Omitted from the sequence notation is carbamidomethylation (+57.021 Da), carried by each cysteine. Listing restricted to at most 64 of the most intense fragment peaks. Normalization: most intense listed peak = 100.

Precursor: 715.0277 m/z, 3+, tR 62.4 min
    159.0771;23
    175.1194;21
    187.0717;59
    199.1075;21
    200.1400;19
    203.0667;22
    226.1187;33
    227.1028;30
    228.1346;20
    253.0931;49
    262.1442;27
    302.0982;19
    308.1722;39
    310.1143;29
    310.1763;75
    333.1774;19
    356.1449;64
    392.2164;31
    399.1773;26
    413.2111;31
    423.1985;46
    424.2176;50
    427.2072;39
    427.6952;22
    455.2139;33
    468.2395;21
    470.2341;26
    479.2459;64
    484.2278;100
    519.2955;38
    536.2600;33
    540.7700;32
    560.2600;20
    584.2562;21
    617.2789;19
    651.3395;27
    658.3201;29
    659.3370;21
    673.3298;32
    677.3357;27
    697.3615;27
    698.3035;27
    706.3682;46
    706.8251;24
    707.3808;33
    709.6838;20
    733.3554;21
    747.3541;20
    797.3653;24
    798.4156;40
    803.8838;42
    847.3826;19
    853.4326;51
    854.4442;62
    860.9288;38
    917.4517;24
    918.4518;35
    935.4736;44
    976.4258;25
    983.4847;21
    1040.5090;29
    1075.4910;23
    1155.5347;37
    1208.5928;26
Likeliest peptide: IGHDHGVHNLQHFNINYK, 0.99
Modifications: none
Calculated mass: 2142.0508 Da
Mass error: +4.9 ppm
Cleavages seen: 14 of 17
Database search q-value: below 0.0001
Taxon: Caenorhabditis elegans
Peaks accounted for: y2 (310.18) | y3 (424.22) | y5 (651.34) | y6 (798.42) | y7 (935.47) | y7^2+ (468.24) | y14^2+ (860.93) | y15^2+ (918.45) | y16^3+ (658.32) | b3 (308.17) | b4 (423.20) | b5 (560.26) | b6 (617.28) | b8^2+ (427.21) | b9^2+ (484.23) | b10^2+ (540.77) | b11 (1208.59) | b12^2+ (673.33) | b14^2+ (803.88) | b16^2+ (917.45) | y4-H2O (519.30) | int GHD (310.11) | int HFN (399.18)

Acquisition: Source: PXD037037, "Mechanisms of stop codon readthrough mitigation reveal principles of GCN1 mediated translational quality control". The study covers Caenorhabditis elegans and Homo sapiens. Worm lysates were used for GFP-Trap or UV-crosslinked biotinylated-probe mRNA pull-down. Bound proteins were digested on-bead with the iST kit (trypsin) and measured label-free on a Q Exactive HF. Protein digestion was performed with trypsin. Spectra were recorded on Q Exactive HF using HCD fragmentation.